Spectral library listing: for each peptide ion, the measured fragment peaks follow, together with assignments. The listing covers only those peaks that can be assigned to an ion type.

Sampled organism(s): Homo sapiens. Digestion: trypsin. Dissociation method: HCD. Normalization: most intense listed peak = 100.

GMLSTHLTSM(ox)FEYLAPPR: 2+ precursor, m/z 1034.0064
110.072 23 immonium H
120.081 3 immonium F
136.076 17 immonium Y
175.119 28 y1
189.069 8 b2
223.155 9 internal-HL-CO
239.114 7 internal-TH
251.149 24 internal-HL
255.144 5 y2-NH3
351.213 8 y3-H2O
352.199 33 y3-NH3
369.224 100 y3
440.263 33 y4
553.342 8 y5
599.298 17 a6
609.284 20 b6-H2O
627.290 31 b6
712.379 18 a7
716.406 30 y6
722.354 8 b7-H2O
740.376 27 b7
789.393 6 y13++
841.417 6 b8
992.513 19 y8
1002.005 20 precursor-CH4SO++
1002.507 29 precursor-CH4SO++ iso1
1075.552 24 y9-CH4SO
1162.581 50 y10-CH4SO
1263.641 96 y11-CH4SO
1327.628 26 y11
1376.718 44 y12-CH4SO
1440.728 10 y12
Confidence: 0.99

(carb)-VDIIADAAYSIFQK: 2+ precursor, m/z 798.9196
101.071 7 immonium Q
115.087 12 a1
120.081 29 immonium F
129.102 21 y1-H2O
130.086 11 y1-NH3
136.076 13 immonium Y
143.082 14 b1
147.113 15 y1
157.133 7 internal-IA-CO
173.129 4 internal-SI-CO
183.113 4 internal-SI-H2O
185.129 5 internal-IA
187.071 5 internal-AD
199.180 9 internal-II-CO
201.123 14 internal-SI
227.175 7 internal-II
229.118 6 internal-DI
257.160 5 y2-H2O
258.108 40 b2
258.145 9 y2-NH3
275.171 8 y2
276.134 8 internal-FQ
300.153 7 internal-IAD
343.198 36 a3
371.192 100 b3
422.240 29 y3
484.277 37 b4
535.327 10 y4
555.316 10 b5
622.355 21 y5
670.339 10 b6
741.376 13 b7
785.418 21 y6
812.418 7 b8
856.457 15 y7
927.493 12 y8
1042.518 22 y9
1113.558 37 y10
1226.642 19 y11
Confidence: 0.99

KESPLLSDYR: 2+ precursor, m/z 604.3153
136.075 3 immonium Y
157.096 3 internal-SP-CO
157.108 1 y1-H2O
158.091 3 y1-NH3
175.118 8 y1
183.148 4 internal-PL-CO
185.091 2 internal-SP
211.142 4 internal-PL
240.132 13 b2-H2O
241.116 4 b2-NH3
258.143 8 b2
280.163 3 internal-SPL-H2O
298.174 4 internal-SPL
321.153 6 y2-NH3
324.226 2 internal-PLL
327.165 3 y5++
328.147 3 b3-NH3
338.180 100 y2
345.174 6 b3
411.259 3 internal-SPLL
453.208 1 y3
526.282 4 internal-PLLSD
540.236 7 y4
555.307 1 b5
595.308 1 precursor-H2O++
653.321 8 y5
668.392 1 b6
766.404 6 y6
852.442 2 b8-H2O
863.456 30 y7
870.451 11 b8
932.471 5 y8-H2O
950.487 32 y8
1061.516 3 y9-H2O
1079.529 16 y9
Confidence: 0.99